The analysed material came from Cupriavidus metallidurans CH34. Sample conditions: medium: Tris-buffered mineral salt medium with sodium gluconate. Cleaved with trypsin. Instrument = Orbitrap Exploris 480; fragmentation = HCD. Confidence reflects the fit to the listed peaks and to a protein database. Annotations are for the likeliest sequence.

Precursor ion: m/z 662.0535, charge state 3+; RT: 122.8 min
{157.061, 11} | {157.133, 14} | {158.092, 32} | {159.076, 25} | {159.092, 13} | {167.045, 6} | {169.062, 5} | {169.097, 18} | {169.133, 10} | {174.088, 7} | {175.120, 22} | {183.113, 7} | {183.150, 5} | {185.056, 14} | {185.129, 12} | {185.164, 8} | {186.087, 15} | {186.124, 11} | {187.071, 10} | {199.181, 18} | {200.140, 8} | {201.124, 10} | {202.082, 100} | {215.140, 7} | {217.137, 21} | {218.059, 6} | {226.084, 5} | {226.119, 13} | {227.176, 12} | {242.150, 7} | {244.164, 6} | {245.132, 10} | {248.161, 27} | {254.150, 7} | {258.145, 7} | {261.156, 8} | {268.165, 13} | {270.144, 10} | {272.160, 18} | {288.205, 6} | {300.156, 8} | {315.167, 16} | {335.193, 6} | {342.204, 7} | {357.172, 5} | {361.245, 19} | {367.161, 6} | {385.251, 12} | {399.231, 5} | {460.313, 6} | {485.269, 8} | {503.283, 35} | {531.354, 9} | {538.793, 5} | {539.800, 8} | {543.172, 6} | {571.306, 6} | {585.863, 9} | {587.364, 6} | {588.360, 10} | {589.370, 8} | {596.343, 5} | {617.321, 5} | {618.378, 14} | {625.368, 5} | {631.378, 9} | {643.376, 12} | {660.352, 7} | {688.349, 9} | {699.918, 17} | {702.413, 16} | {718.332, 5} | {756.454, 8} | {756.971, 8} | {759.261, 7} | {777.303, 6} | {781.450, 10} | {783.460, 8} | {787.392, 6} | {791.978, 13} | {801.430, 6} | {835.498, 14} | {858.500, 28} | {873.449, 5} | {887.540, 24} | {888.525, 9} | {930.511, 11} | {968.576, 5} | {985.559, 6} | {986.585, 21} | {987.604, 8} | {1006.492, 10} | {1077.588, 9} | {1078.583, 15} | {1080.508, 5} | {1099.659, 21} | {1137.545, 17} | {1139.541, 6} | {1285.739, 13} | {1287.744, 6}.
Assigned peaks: 335.193: y3 +TSK, 503.283: y5 +PA, 631.378: y6 +K, 702.413: y7 +A, 887.540: y8 +K[+57.0215], 986.585: y9 +V, 585.863: y11 2+ +AL, 1285.739: y12 +D, 643.376: y12 2+, 699.918: y13 2+ +L, 756.454: y14 2+ +L, 791.978: y15 2+ +A, 835.498: y16 2+ +S, 202.082: b2 +SN, 315.167: b3 +L, 159.092: y3-H2O 2+, 485.269: y5-H2O, 968.576: y9-H2O, 783.460: y15-NH3 2+, 185.056: b2-NH3, 781.450: b15-NH3 2+, 174.088: a2, 254.150: int(LSA-H2O), 270.144: int(PAT), 272.160: int(LSA), 300.156: int(LDA), 342.204: int(LLD)
ID: SNLSALLDALVK[+57.0215]AKPATSK
Est. probability: 90%
Mods: carbamidomethylation on K12; Theoretical neutral mass: 1983.1364 Da; Error: +1.1 ppm; Matched intensity: 36%; Bonds covered: 13 of 18; Protein: Large ribosomal subunit protein uL1 (rplA, Q1LI17); Protein positions: 187-205; Taxon: Cupriavidus metallidurans; Precursor neutral mass: 1983.139 Da